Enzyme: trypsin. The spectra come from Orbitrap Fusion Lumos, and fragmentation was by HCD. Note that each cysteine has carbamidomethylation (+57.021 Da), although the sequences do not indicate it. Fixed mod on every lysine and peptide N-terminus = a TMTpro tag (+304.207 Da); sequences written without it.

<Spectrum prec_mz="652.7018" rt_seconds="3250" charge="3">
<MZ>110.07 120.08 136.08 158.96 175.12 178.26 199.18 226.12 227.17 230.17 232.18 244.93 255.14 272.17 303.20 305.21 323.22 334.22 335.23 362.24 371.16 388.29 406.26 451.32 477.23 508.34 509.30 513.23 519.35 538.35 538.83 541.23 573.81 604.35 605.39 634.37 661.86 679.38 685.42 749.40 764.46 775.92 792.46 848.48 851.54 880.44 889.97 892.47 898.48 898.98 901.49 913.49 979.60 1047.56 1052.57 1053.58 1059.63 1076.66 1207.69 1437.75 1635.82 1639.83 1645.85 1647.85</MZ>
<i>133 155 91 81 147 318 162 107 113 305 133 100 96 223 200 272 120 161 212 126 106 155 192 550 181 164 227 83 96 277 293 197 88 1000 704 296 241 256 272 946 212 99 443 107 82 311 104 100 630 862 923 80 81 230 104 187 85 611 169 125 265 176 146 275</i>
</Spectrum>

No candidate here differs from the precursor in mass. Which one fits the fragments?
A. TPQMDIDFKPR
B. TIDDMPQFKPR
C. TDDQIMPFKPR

Final answer: B, TIDDMPQFKPR. Matched b and y ions per candidate: 5 for A, 16 for B and 5 for C.

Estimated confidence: very strong
What each peak is:
- imm(F), 120.08
- y1, 175.12
- y2-NH3, 255.14
- y2, 272.17
- cleaved tag, 305.21
- b1, 406.26
- b2, 519.35
- y6^2, 538.83
- y7^2, 604.35
- b3, 634.37
- y8^2, 661.86
- b4, 749.40
- y10^2, 775.92
- y4, 851.54
- b5, 880.44
- y5, 979.60
- y6-NH3, 1059.63
- y6, 1076.66
- y7, 1207.69
- y9, 1437.75